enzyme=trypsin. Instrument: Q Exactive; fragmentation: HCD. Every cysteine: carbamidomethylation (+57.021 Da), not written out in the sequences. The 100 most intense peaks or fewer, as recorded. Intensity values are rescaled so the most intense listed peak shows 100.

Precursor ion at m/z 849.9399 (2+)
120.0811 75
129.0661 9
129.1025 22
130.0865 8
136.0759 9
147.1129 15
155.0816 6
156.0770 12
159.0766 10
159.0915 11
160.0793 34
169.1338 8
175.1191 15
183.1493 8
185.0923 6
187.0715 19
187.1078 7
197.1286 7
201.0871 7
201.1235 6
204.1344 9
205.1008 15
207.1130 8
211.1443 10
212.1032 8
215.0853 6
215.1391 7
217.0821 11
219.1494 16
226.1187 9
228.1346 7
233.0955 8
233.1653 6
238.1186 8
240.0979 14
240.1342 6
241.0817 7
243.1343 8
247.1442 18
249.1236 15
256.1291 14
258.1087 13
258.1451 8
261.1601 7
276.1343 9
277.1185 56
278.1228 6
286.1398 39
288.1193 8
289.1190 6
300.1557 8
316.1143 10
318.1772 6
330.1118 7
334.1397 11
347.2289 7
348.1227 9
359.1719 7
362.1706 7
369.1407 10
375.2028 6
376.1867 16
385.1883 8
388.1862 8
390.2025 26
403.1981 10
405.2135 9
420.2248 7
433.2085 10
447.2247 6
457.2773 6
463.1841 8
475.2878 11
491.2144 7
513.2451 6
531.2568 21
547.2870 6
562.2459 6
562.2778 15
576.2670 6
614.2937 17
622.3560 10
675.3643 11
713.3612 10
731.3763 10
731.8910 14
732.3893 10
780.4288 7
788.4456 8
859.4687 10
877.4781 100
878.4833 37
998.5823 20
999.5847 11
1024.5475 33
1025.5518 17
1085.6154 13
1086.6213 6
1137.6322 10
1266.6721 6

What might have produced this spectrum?
ADVFELFPGTFQTVK (prob. 99%)

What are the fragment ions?
y1 147.1129
y3 347.2289
y4 475.2878
y5 622.3560
y7 780.4288
y8 877.4781
y9 1024.5475
y10 1137.6322
y11 1266.6721
b2 187.0715
b3 286.1398
b4 433.2085
b5 562.2459
y1-H2O 129.1025
y1-NH3 130.0865
y4-H2O 457.2773
y8-H2O 859.4687
a2 159.0766
a3 258.1451
a4 405.2135
internal-PGT-H2O 238.1186
internal-PGT 256.1291
internal-DVF 362.1706
internal-VFE 376.1867
internal-FEL 390.2025
internal-FPGT 403.1981
internal-DVFE 491.2144
internal-PGTFQ 531.2568
F immonium 120.0811
y8 iso1 878.4833
y9 iso1 1025.5518

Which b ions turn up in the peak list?
b2, b3, b4 and b5.

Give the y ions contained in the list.
y1, y3, y4, y5, y7, y8, y9, y10 and y11.